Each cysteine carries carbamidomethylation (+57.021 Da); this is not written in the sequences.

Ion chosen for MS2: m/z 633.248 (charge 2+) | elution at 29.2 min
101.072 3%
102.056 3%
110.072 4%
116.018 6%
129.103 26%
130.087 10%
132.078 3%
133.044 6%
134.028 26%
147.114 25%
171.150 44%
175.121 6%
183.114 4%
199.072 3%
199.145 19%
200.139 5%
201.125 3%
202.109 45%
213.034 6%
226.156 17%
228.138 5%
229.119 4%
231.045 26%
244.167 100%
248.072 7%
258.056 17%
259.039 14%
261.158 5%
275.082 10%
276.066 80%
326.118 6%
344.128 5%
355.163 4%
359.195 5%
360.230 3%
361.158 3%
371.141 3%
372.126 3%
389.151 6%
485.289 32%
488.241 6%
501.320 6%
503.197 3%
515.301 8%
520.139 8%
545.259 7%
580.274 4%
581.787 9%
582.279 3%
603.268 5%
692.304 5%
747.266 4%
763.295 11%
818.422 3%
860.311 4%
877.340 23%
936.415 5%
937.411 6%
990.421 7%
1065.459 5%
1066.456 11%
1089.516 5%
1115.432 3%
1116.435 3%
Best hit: CN(deam)INCDEDPK
Match confidence: 0.99
Bond coverage: 8 of 9
Species: Homo sapiens
Precursor neutral mass: 1264.481 Da
Peak assignments: {"102.06": "imm E", "129.10": "y1-H2O", "130.09": "y1-NH3", "133.04": "a1", "147.11": "y1", "200.14": "int. IN-CO", "201.13": "int. N(deam)I-CO", "226.16": "y2-H2O", "228.14": "int. IN", "229.12": "int. N(deam)I", "244.17": "y2", "248.07": "a2", "258.06": "b2-H2O", "259.04": "b2-NH3", "275.08": "int. NC", "276.07": "b2", "359.20": "y3", "361.16": "a3", "371.14": "b3-H2O", "372.13": "b3-NH3", "389.15": "b3", "488.24": "y4", "503.20": "b4", "520.14": "int. CDED", "603.27": "y5", "763.30": "y6", "860.31": "y7-NH3", "877.34": "y7", "990.42": "y8"}

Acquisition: Material from Homo sapiens was analysed. Sample conditions: method: Q Exactive, LC-MS/MS. Enzymatic digestion was performed using trypsin. Acquired with HCD fragmentation.